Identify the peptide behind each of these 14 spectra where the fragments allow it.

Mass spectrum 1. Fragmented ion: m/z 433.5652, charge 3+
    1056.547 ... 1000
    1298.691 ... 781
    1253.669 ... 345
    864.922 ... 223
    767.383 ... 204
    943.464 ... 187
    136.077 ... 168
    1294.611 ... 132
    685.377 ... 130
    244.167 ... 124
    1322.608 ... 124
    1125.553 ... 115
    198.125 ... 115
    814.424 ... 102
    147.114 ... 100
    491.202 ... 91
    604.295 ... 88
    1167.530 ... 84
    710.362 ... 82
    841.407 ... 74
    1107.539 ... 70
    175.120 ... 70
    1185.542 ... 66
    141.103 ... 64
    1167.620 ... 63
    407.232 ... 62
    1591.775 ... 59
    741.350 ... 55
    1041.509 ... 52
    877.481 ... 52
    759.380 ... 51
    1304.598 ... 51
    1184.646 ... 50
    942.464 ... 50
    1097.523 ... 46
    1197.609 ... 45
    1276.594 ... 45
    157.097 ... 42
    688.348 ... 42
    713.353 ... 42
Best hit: (+57.02)-GKLEEQRPER
Assignment confidence: possible
Not ruled out: GK(+57.02)LEEQRPER - unlikely
Neutral mass: 1297.674 Da
Identified fragments (best match): 1056.547: y8, 1298.691: parent, 943.464: y7, 685.377: y5, 814.424: y6, 175.120: y1, 1167.620: y9-NH3, 1184.646: y9

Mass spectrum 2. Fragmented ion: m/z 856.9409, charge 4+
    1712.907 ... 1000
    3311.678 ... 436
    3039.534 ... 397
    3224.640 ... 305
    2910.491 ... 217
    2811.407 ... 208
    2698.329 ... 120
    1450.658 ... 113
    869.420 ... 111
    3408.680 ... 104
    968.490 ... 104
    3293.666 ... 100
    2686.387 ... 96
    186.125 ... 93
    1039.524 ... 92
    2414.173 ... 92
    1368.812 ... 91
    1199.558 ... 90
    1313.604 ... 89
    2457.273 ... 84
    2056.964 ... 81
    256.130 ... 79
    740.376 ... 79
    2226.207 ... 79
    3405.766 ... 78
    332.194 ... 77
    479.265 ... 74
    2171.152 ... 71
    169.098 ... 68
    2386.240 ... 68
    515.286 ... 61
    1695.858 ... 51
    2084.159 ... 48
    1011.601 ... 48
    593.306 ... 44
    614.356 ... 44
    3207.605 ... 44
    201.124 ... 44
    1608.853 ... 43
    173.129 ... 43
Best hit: unassigned
Neutral mass: 3423.734 Da

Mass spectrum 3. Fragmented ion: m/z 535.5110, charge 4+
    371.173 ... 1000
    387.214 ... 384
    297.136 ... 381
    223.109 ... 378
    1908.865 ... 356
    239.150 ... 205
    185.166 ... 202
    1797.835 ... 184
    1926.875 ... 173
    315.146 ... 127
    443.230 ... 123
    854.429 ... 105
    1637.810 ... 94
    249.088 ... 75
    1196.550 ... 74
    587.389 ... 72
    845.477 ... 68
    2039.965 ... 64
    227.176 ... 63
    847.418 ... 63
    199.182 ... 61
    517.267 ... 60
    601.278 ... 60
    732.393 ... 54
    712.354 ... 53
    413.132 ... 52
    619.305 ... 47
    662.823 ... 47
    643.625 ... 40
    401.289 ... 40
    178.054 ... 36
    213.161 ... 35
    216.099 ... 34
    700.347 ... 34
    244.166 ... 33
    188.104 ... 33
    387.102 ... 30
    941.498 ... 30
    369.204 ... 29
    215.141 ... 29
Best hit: VIEC(+57.02)DVVKDYAFVH(+57.02)MEK
Assignment confidence: unlikely
Not ruled out: VIEC(+57.02)DVVKDYAFVHM(+57.02)EK - unlikely; VIEC(+57.02)DVVKDYAFVHME(+57.02)K - unlikely
Neutral mass: 2138.015 Da
Identified fragments (best match): 1908.865: y15-H2O, 185.166: a2, 1797.835: y14, 1926.875: y15, 1637.810: y13, 1196.550: y9, 2039.965: y16, 847.418: y6, 601.278: y4, 712.354: y11^2, 662.823: y10^2, 213.161: b2, 700.347: y5

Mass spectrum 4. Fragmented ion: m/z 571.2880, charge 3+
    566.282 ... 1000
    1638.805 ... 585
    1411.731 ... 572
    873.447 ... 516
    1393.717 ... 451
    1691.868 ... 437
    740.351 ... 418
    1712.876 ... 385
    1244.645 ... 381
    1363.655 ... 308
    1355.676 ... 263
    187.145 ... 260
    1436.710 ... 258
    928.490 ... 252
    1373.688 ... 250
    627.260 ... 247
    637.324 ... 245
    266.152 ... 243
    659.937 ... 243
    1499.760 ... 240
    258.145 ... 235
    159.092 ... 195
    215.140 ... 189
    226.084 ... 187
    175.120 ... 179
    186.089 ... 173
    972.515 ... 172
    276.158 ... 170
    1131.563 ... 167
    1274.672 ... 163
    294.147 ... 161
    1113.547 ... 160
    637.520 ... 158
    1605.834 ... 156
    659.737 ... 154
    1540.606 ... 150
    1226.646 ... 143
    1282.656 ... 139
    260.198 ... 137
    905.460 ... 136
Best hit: not identified
Neutral mass: 1710.842 Da

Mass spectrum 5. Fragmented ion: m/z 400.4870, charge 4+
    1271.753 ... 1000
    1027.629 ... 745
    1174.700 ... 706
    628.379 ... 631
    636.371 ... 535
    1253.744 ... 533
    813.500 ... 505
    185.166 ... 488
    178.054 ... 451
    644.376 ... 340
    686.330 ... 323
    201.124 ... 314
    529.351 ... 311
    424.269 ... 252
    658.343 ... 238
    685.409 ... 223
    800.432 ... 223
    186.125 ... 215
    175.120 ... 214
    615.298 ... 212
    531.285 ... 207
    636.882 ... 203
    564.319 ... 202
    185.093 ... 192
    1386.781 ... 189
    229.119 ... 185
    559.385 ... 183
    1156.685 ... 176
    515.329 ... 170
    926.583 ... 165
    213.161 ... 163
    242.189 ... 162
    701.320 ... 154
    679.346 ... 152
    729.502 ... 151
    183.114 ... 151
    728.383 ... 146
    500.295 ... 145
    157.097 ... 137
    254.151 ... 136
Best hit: VLDPFTIK(+57.02)PLDRK
Assignment confidence: likely
Neutral mass: 1597.919 Da
Identified fragments: 1271.753: y10, 1027.629: y8, 1174.700: y9, 628.379: y5, 1253.744: y10-H2O, 813.500: y6, 185.166: a2, 644.376: internal-PFTIK(+57.02), 201.124: internal-LD-CO, 1386.781: y11, 229.119: internal-LD, 1156.685: y9-H2O, 926.583: y7, 213.161: b2

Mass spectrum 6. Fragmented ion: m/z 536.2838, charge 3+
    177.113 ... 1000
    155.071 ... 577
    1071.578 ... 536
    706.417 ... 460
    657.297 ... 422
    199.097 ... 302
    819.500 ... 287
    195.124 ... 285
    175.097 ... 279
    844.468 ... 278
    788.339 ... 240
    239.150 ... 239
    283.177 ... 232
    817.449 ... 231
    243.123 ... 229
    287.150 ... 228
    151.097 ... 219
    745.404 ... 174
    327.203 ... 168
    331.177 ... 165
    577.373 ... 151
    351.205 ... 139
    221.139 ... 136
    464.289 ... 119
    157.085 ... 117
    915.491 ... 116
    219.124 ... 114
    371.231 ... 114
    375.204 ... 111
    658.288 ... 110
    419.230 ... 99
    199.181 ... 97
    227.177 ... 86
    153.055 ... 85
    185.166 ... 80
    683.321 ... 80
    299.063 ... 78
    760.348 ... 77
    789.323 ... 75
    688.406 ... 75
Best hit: RNAAEN(+0.98)MLEILGFK
Assignment confidence: unlikely
Not ruled out: RN(+0.98)AAENMLEILGFK - unlikely
Neutral mass: 1605.830 Da
Identified fragments (best match): 706.417: y6, 657.297: b6, 819.500: y7, 788.339: b7, 577.373: y5, 351.205: y3, 464.289: y4, 760.348: a7, 688.406: y6-H2O

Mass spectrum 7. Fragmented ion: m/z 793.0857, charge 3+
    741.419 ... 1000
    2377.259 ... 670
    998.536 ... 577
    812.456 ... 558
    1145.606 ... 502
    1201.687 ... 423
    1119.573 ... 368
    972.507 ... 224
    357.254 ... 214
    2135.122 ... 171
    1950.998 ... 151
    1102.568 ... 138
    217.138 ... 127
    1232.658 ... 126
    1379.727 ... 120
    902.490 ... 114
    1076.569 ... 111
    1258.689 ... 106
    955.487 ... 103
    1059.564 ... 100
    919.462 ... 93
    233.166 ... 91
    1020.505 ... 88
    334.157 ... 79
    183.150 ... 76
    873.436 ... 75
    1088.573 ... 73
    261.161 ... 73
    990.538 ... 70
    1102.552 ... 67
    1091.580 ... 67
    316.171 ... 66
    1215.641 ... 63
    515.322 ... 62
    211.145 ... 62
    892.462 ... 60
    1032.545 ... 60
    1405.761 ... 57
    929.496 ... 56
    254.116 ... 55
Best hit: ESKK(+43.01)EDLVFIFWAPESAPLK
Assignment confidence: unlikely
Not ruled out: ESK(+43.01)KEDLVFIFWAPESAPLK - unlikely
Neutral mass: 2376.235 Da
Identified fragments (best match): 741.419: y7, 2377.259: parent, 998.536: y9, 812.456: y8, 1145.606: y10, 1119.573: b9, 972.507: b8, 357.254: y3, 1232.658: b10, 1379.727: b11, 1258.689: y11, 955.487: b8-NH3, 233.166: internal-FI-CO, 334.157: internal-FW, 183.150: internal-PL-CO, 873.436: b7, 261.161: internal-FI, 1102.552: b9-NH3, 1091.580: a9, 1215.641: b10-NH3, 515.322: y5, 211.145: internal-PL, 1405.761: y12

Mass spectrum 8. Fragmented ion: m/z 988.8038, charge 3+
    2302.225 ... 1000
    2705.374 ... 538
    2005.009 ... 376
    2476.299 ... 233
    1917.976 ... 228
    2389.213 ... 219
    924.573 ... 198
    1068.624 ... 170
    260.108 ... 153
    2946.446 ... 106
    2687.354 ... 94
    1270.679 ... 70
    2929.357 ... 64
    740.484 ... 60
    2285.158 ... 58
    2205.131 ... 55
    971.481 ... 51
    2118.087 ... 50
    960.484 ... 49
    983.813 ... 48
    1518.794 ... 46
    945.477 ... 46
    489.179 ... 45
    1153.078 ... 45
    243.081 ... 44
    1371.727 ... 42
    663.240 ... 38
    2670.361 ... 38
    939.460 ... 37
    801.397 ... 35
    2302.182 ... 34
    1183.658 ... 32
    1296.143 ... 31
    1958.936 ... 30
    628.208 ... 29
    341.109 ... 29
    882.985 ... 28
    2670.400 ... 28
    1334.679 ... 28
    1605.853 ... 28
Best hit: MQNN(+0.98)SSPSISPNTSFTSDGSPSPLGGIKR
Assignment confidence: probable
Not ruled out: MQN(+0.98)NSSPSISPNTSFTSDGSPSPLGGIKR - unlikely
Explained intensity: 44% | Neutral mass: 2963.390 Da | Order not shown by the fragments: M1-Q2, P11-T13, G19-S20, P21-S22, P23-R29
Identified fragments (best match): 2005.009: y20, 1917.976: y19, 2389.213: y24, 924.573: y9, 1068.624: y11, 260.108: b2, 1270.679: y13, 740.484: y7, 2285.158: y23-NH3, 2205.131: y22, 2118.087: y21, 1518.794: y15, 489.179: b4, 243.081: b2-NH3, 1371.727: y14, 663.240: b6, 2302.182: y23, 1183.658: y12, 1296.143: y26^2, 1605.853: y16

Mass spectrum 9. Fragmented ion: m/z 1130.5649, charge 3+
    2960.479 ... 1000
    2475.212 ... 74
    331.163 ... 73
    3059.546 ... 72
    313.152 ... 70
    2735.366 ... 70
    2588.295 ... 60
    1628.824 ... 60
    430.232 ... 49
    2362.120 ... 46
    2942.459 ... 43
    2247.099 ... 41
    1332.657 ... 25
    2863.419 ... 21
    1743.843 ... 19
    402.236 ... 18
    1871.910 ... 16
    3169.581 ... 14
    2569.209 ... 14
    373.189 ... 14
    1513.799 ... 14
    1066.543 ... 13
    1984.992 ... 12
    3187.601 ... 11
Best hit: TTQVPQFILDDFIQN(+0.98)DRAAEC(+57.02)NIVVTQPR
Assignment confidence: probable
Explained intensity: 98% | Neutral mass: 3388.673 Da | Order not shown by the fragments: R17-R29
Identified fragments: 2960.479: y25, 2475.212: y21, 331.163: b3, 3059.546: y26, 313.152: b3-H2O, 2735.366: y23, 2588.295: y22, 1628.824: y14, 430.232: b4, 2362.120: y20, 2942.459: y25-H2O, 2247.099: y19, 2863.419: y24, 1743.843: y15, 402.236: a4, 1871.910: y16, 3169.581: y27-H2O, 373.189: internal-PQF, 1513.799: y13, 1066.543: y18^2, 1984.992: y17, 3187.601: y27

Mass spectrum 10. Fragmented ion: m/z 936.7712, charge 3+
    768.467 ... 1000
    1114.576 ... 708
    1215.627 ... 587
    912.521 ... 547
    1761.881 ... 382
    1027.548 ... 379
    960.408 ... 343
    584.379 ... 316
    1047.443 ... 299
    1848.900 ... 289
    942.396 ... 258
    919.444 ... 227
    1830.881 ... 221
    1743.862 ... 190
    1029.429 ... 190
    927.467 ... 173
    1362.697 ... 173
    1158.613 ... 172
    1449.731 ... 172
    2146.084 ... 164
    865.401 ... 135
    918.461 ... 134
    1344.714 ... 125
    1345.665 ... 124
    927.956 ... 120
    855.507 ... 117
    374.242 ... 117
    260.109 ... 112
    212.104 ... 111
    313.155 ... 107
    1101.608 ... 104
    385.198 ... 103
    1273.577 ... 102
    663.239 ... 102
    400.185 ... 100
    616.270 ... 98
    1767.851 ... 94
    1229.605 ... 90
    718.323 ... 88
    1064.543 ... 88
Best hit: MQNN(+0.98)SSPSISPNTSFTSDGSPSPLGGIK
Assignment confidence: possible
Not ruled out: MQN(+0.98)NSSPSISPNTSFTSDGSPSPLGGIK - possible
Neutral mass: 2807.292 Da
Identified fragments (best match): 768.467: y8, 1114.576: y12, 1215.627: y13, 912.521: y10, 1761.881: y18, 1027.548: y11, 960.408: b9, 584.379: y6, 1047.443: b10, 1848.900: y19, 942.396: b9-H2O, 1830.881: y19-H2O, 1743.862: y18-H2O, 1029.429: b10-H2O, 1362.697: y14, 1449.731: y15, 2146.084: y22, 1345.665: y14-NH3, 855.507: y9, 374.242: y4, 260.109: b2, 212.104: internal-PN, 313.155: internal-PNT, 663.239: b6, 400.185: internal-SPNT, 1064.543: y22-H2O^2

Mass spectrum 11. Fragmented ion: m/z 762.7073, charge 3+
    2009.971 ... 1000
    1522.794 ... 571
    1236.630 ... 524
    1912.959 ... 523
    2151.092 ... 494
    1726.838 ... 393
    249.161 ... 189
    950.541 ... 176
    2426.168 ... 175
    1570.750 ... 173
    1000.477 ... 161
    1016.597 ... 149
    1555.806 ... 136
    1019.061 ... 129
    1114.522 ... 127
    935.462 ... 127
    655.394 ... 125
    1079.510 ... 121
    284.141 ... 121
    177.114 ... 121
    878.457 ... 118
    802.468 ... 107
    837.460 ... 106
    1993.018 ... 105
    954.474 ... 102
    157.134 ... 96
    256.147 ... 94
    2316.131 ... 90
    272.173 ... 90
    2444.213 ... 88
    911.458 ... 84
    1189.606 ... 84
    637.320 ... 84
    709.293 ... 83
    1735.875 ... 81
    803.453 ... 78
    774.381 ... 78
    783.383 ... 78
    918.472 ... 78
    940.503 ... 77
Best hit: LYPWGVVEVENPEHN(+0.98)DFLK
Assignment confidence: likely
Neutral mass: 2285.100 Da
Identified fragments: 2009.971: y17, 1726.838: y15, 249.161: a2, 1570.750: y13, 1000.477: y8, 1114.522: y9, 637.320: y5, 774.381: y6

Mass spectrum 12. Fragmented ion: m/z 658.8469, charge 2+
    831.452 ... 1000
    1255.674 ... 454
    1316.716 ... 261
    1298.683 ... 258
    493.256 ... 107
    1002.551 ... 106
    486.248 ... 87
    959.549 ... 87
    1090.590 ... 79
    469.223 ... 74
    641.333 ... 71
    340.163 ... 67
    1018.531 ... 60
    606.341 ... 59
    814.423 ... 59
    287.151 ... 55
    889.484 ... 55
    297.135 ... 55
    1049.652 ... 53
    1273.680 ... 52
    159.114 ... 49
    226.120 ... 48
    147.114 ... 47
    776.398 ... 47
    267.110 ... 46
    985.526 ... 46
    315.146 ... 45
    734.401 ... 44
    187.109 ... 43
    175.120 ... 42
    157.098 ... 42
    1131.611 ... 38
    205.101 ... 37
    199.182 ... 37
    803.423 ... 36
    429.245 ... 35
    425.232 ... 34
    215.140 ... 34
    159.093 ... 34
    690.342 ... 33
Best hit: QWK(+43.01)PQLGFNR
Assignment confidence: probable
Explained intensity: 48% | Neutral mass: 1315.679 Da | Order not shown by the fragments: Q1-W2, G7-N9
Identified fragments: 831.452: y7, 493.256: y4, 1002.551: y8, 486.248: b3, 469.223: b3-NH3, 606.341: y5, 814.423: y7-NH3, 287.151: a2, 297.135: b2-H2O, 226.120: internal-PQ, 985.526: y8-NH3, 315.146: b2, 734.401: y6, 175.120: y1, 159.093: immonium W

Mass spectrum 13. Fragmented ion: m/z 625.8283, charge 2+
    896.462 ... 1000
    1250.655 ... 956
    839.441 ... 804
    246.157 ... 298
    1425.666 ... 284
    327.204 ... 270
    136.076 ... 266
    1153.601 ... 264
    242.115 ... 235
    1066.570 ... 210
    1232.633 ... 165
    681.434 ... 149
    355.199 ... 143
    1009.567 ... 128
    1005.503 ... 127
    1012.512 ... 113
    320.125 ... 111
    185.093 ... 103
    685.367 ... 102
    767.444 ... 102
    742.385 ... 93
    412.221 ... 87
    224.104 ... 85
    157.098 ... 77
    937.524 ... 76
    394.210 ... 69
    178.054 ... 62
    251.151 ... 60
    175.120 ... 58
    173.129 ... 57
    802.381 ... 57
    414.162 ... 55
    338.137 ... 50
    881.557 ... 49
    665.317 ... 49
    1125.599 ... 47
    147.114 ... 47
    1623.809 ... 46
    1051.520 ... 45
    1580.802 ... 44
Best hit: PSGLGPGPNLDAR
Assignment confidence: confident
Explained intensity: 71% | Neutral mass: 1249.642 Da | Order not shown by the fragments: P8-D11
Identified fragments: 896.462: y9, 1250.655: parent, 839.441: y8, 246.157: y2, 327.204: a4, 1153.601: y12, 242.115: b3, 1066.570: y11, 355.199: b4, 1005.503: b11, 185.093: b2, 685.367: y6, 742.385: y7, 412.221: b5, 224.104: b3-H2O, 157.098: a2, 394.210: b5-H2O, 175.120: y1

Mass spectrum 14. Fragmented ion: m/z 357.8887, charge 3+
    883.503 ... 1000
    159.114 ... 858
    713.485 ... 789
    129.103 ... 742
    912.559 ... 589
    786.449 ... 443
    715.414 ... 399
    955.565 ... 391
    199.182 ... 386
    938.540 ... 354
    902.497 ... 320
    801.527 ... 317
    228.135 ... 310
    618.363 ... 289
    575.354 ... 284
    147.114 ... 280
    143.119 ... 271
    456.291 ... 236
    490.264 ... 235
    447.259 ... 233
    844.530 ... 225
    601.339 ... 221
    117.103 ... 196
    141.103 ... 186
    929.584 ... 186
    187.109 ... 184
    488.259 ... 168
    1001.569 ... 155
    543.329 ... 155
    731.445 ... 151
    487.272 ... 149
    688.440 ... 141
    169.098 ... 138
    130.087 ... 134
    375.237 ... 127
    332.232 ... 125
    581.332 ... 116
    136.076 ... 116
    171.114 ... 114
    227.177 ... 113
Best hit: LNIVSIGK(+43.01)GK
Assignment confidence: unlikely
Not ruled out: VGALRIIDSK - unlikely
Neutral mass: 1070.644 Da
Identified fragments (best match): 129.103: y1-H2O, 228.135: b2, 147.114: y1, 844.530: y8, 187.109: y2-NH3, 731.445: y7, 130.087: y1-NH3, 375.237: y3

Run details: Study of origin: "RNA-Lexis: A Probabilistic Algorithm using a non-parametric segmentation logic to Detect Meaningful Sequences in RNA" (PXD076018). Taxon: Homo sapiens. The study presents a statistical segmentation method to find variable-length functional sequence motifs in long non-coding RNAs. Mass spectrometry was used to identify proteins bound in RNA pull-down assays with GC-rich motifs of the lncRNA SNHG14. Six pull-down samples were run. The sample was digested using trypsin. MS instrument: Orbitrap Exploris 480. The software merged each recognised isotope cluster into one peak at charge 1.